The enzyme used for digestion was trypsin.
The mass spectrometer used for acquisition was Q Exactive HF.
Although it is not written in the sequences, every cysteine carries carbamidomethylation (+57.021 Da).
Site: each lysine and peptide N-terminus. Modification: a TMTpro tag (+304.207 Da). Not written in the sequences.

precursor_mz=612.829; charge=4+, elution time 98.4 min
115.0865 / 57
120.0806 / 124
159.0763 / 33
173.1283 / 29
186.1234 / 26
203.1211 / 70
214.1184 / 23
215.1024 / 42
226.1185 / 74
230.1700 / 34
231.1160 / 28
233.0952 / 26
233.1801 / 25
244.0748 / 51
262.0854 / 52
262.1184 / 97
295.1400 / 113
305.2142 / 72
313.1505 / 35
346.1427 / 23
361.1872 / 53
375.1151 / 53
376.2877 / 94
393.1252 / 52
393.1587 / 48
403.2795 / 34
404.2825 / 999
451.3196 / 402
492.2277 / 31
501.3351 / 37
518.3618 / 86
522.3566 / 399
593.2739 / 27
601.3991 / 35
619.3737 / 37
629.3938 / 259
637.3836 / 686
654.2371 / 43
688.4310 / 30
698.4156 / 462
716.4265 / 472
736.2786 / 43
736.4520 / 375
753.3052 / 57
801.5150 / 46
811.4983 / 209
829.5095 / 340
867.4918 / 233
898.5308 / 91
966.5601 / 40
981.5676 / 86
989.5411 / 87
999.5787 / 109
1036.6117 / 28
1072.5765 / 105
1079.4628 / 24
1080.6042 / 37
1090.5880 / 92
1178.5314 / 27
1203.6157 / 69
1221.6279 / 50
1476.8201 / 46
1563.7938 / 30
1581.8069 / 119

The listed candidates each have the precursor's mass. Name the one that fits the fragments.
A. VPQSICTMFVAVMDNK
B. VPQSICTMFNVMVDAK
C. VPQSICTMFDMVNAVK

B, VPQSICTMFNVMVDAK. Matches (b and y ions) = 10 for A, 16 for B and 10 for C.

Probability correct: 0.99
Interpreted peaks: 404.2825 b1 | 637.3836 y3 | 716.4265 b4 | 698.4156 b4-H2O | 451.3196 y1 | 522.3566 y2 | 736.4520 y4 | 829.5095 b5 | 629.3938 b3 | 867.4918 y5 | 811.4983 b5-H2O | 120.0806 immonium F | 1581.8069 b11 | 295.1400 int. PQS-H2O | 1072.5765 b7-H2O | 262.1184 int. FN | 376.2877 a1 | 1090.5880 b7 | 989.5411 b6 | 226.1185 int. PQ | 305.2142 cleaved tag | 203.1211 int. VM-CO | 1203.6157 b8-H2O | 375.1151 int. CTM-H2O | 361.1872 int. FNV | 262.0854 int. CT | 393.1252 int. CTM | 244.0748 int. CT-H2O | 1221.6279 b8 | 393.1587 int. MFN | 801.5150 a5 | 215.1024 int. VD | 966.5601 y6 | 1080.6042 y7 | 619.3737 y3-H2O | 501.3351 b2 | 313.1505 int. PQS | 601.3991 a3 | 492.2277 int. MFNV | 688.4310 a4 | 1563.7938 b11-H2O | 231.1160 int. VM | 233.0952 int. TM | 186.1234 int. NV-CO | 214.1184 int. NV | 346.1427 int. MVD